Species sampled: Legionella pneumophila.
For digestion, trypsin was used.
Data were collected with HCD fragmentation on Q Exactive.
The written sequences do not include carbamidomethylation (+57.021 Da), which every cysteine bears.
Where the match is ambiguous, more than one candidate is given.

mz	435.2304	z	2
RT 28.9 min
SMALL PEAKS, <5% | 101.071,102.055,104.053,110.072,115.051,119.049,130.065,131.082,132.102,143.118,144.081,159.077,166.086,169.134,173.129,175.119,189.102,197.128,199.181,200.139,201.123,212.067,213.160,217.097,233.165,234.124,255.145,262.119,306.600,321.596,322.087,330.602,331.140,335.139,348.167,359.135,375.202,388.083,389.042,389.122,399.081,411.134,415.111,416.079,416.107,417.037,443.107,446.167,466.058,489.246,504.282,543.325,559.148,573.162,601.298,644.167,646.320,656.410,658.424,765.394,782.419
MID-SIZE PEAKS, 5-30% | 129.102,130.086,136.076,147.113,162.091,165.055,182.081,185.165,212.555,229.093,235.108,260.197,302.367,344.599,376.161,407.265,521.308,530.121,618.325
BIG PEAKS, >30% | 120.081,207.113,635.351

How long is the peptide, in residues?
Its length is 7 residues.

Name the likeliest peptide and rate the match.
- SFNNFLK, very strong, 99%

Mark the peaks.
147.113,y1
260.197,y2
407.265,y3
521.308,y4
635.351,y5
782.419,y6
235.108,b2
129.102,y1-H2O
130.086,y1-NH3
504.282,y4-NH3
618.325,y5-NH3
765.394,y6-NH3
217.097,b2-H2O
331.140,b3-H2O
446.167,b4-NH3
207.113,a2
229.093,internal NN
234.124,internal FN-CO
262.119,internal FN
375.202,internal NFL
376.161,internal FNN
489.246,internal NNFL
120.081,immonium F

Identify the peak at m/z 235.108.
m/z 235.108 is due to b2, that is, the first 2 residues (SF), charge 1+.